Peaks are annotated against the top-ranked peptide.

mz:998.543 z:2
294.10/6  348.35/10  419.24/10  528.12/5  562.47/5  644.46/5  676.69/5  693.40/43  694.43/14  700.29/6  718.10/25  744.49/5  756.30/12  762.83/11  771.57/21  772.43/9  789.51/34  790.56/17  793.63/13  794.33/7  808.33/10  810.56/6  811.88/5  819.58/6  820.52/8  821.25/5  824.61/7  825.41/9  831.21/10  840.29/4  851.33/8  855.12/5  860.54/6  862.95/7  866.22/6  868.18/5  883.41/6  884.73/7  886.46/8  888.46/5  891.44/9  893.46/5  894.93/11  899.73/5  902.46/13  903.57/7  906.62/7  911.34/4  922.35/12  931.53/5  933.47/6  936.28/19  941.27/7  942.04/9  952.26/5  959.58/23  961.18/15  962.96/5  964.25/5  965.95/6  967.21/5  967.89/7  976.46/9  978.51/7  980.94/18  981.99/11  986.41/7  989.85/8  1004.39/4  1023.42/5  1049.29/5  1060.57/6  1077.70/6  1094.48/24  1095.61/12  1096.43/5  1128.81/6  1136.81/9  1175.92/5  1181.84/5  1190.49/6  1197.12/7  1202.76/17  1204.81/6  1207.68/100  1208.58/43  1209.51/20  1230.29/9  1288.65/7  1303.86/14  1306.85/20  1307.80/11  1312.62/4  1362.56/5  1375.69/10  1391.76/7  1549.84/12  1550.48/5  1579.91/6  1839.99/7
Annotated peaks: 693.40 (y(6)), 808.33 (y(7) +D), 936.28 (y(8) +Q), 1094.48 (y(10) +TG), 1207.68 (y(11) +L), 1306.85 (y(12) +V), 718.10 (y(13) 2+ +K), 1549.84 (y(14) +D), 825.41 (y(15) 2+ +V), 906.62 (y(16) 2+ +Y), 942.04 (y(17) 2+ +A), 348.35 (b(3) +LAY), 562.47 (b(5) +VD), 789.51 (b(7) +KV), 902.46 (b(8) +L), 1060.57 (b(10) +TG), 1303.86 (b(12) +QD), 1579.91 (b(14) +YL), 976.46 (y(9)-NH3), 1288.65 (y(12)-H2O), 771.57 (b(7)-H2O), 884.73 (b(8)-H2O), 419.24 (a(4)), 989.85 (prec-H2O 2+), 694.43 (y(6) iso1), 790.56 (b(7) iso1), 903.57 (b(8) iso1), 1095.61 (y(10) iso1), 1208.58 (y(11) iso1), 1307.80 (y(12) iso1)
Ranking:
1. LAYVDKVLTGQDYLNGAR	99%
Calculated monoisotopic mass: 1995.0425 Da
Intensity explained: 51%
Cleavages seen: 12 of 17
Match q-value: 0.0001
Residues the ladder does not order: T9-G10, Y13-L14, N15-R18

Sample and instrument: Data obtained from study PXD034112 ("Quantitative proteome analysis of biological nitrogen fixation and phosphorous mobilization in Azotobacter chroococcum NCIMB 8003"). Proteins were digested with trypsin. Fragmentation was carried out by CID, with Orbitrap Fusion as the instrument. Fragment tolerance: 0.5 m/z.